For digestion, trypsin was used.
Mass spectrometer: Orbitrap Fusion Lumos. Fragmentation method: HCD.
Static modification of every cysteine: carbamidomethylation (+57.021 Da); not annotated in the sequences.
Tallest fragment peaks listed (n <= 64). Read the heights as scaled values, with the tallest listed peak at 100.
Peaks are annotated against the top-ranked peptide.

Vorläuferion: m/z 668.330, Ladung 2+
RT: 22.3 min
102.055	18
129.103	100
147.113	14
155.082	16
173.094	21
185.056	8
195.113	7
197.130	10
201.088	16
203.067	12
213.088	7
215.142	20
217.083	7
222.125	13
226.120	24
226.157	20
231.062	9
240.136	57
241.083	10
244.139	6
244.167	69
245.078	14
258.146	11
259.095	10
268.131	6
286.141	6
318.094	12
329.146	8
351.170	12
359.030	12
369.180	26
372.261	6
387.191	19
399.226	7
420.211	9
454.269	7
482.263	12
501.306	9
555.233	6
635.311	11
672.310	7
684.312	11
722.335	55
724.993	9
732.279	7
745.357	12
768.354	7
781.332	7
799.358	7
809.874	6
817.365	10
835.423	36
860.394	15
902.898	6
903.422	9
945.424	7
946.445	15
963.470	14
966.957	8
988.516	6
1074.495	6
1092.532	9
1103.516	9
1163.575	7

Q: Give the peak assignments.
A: 147.113: y1 +K | 420.211: y4 +TGN(+0.98) | 635.311: y6 +SQ | 722.335: y7 +S | 835.423: y8 +I | 963.470: y9 +Q | 1092.532: y10 +E | 1163.575: y11 +A | 173.094: b2 +AT | 1074.495: b11 | 129.103: y1-H2O | 946.445: y9-NH3 | 155.082: b2-H2O | 226.120: b3-H2O | 684.312: b7-NH3 | 329.146: internal-AEQ | 102.055: immonium E

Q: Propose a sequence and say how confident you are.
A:
* ATAEQISSQTGN(+0.98)K, probability 0.85
* ATAEQISSQ(+0.98)TGNK, probability 0.05
Too few site-determining ions to place the modification firmly.